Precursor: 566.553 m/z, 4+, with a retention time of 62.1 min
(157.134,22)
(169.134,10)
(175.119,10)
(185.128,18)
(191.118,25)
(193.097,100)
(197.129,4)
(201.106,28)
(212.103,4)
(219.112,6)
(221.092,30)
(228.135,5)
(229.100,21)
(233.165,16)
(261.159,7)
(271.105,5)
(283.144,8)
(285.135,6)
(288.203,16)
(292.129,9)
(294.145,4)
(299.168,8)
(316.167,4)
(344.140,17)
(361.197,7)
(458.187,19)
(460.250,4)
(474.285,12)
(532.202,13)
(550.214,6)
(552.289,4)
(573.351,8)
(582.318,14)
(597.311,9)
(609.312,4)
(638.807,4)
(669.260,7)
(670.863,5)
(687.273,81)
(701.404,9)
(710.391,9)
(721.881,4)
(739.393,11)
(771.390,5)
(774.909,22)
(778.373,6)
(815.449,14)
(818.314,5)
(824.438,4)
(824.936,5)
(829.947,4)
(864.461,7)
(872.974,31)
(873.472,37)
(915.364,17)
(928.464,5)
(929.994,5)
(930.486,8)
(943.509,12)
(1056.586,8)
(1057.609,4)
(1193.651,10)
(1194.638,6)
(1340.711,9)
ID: GYALNPVAHFHLQNGAVLWR
Estimated confidence: very high
PTMs: none
Elemental formula: C106H155N31O25
Calculated mass: 2262.1810 Da
Taxon: Bos taurus
Order not shown by the fragments: G1-Y2, G15-A16
Ions assigned:
internal AL-CO 157.134
internal PV-CO 169.134
y(1) 175.119
internal AL 185.128
a(2) 193.097
internal PV 197.129
internal NP 212.103
b(2) 221.092
internal LN 228.135
internal HF 285.135
b(3) 292.129
internal ALN 299.168
y(2) 361.197
y(3) 474.285
internal PVAHF 552.289
y(4) 573.351
y(15)³⁺ 582.318
b(17)³⁺ 597.311
y(11)²⁺ 670.863
y(6) 701.404
y(12)²⁺ 739.393
y(13)²⁺ 774.909
y(7) 815.449
y(14)²⁺ 824.438
y(14)²⁺ 13C 824.936
y(15)-NH3²⁺ 864.461
y(15)²⁺ 872.974
y(15)²⁺ 13C 873.472
y(16)²⁺ 929.994
y(8) 943.509
y(9) 1056.586
y(10) 1193.651
y(11) 1340.711
Probably co-isolated: AFPMPGFDDH [z=2] - b(2) 219.112, y(2) 271.105, b(3) 316.167, y(6) 687.273, y(7) 818.314, y(8) 915.364

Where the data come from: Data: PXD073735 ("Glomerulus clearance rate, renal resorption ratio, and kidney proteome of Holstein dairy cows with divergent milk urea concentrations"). Sample organism: Bos taurus. Sample conditions: strain: German Holstein; material: kidney cortex and medulla; medium: total mixed ration, 15% crude protein. The sample was digested using trypsin. The data come from Q Exactive HF.